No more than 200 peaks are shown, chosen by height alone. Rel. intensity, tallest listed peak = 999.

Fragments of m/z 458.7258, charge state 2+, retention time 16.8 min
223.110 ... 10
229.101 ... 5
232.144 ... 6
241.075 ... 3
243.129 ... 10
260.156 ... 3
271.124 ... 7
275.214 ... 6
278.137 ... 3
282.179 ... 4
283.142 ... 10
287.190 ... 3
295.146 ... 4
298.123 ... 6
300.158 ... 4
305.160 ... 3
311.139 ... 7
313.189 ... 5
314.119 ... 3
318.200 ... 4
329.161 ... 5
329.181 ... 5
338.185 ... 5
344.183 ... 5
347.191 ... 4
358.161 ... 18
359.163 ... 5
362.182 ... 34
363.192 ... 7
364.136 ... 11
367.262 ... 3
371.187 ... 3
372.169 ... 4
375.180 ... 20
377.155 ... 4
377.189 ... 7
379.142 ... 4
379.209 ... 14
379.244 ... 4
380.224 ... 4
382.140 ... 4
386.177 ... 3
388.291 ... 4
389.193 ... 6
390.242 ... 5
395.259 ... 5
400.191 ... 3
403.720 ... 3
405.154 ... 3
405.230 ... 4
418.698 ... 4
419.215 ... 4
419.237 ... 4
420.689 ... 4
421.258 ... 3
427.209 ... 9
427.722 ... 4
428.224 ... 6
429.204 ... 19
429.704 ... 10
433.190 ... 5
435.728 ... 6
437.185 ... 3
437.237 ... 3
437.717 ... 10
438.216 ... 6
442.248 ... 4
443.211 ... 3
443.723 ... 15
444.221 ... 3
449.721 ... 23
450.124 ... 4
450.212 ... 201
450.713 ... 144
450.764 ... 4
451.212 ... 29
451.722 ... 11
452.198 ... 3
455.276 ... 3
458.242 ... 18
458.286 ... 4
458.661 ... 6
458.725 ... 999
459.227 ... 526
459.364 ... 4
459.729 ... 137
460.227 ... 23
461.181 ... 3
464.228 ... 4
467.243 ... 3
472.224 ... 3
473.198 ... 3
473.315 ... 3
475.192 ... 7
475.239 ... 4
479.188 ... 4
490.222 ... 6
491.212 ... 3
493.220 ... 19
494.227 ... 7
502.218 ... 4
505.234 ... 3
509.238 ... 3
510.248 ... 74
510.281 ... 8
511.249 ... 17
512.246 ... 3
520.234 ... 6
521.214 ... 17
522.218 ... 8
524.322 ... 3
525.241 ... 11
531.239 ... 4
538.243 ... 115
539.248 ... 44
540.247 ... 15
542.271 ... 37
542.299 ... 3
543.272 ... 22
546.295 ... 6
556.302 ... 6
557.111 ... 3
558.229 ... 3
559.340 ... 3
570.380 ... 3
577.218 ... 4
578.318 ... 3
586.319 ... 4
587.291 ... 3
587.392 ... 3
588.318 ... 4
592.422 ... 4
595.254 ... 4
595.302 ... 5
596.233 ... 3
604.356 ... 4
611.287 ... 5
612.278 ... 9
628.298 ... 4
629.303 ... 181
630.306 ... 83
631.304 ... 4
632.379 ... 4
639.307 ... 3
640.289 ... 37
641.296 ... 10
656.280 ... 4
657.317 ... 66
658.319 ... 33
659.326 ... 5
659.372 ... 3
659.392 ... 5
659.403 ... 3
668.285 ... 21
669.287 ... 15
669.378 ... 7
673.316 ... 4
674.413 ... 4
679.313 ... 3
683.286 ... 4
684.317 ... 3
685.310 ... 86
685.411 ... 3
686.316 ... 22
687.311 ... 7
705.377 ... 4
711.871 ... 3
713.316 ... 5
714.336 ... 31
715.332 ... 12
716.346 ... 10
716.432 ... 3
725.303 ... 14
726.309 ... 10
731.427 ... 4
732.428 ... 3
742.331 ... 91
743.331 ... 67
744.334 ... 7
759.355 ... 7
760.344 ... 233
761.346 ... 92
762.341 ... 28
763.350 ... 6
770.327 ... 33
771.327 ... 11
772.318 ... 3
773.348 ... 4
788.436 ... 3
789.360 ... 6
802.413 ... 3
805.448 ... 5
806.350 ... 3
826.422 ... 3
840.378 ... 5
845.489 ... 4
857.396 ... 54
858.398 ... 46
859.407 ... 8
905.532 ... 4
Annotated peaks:
y(3) +FGR 379.209
y(4) +Y 542.271
y(5) +S 629.303
y(6) +M 760.344
b(3) +RMS 375.180
b(4) +Y 538.243
b(5) +F 685.310
b(6) +G 742.331
y(3)-NH3 362.182
y(4)-NH3 525.241
y(5)-H2O 611.287
y(5)-NH3 612.278
b(2)-NH3 271.124
b(4)-H2O 520.234
b(4)-NH3 521.214
b(5)-NH3 668.285
b(6)-NH3 725.303
a(2) 260.156
a(4) 510.248
a(5) 657.317
a(6) 714.336
prec-H2O++ 449.721
prec-NH3++ 450.212
prec++ 458.725
internal-YF-CO 283.142
internal-YF 311.139
internal-MSY 382.140
prec-NH3++ 13C 450.713
prec-NH3++ 13C2 451.212
prec++ 13C 459.227
prec++ 13C2 459.729
prec++ 13C3 460.227
a(4) 13C 511.249
b(4)-NH3 13C 522.218
b(4) 13C 539.248
b(4) 13C2 540.247
y(4) 13C 543.272
y(5) 13C 630.306
y(5) 13C2 631.304
a(5) 13C 658.319
a(5) 13C2 659.326
b(5)-NH3 13C 669.287
b(5) 13C 686.316
b(6)-NH3 13C 726.309
b(6) 13C 743.331
b(6) 13C2 744.334
y(6) 13C 761.346
Sequence: RMSYFGR
Probability correct: 99%
Modified residues: none
Elemental formula: C40H61N13O10S
Theoretical neutral mass: 915.4385 Da
Intensity explained: 79%
Cleavages seen: 6 of 6
Neutral mass: 915.437 Da
Order not shown by the fragments: none

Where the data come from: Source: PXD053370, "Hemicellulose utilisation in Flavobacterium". The material is from Flavobacterium sp. F52. Experimental condition: strain: DSM2064 (UW101); material: whole cells; medium: minimal A medium with xyloglucan. Cleavage enzyme: trypsin. Spectrometer: Orbitrap Fusion.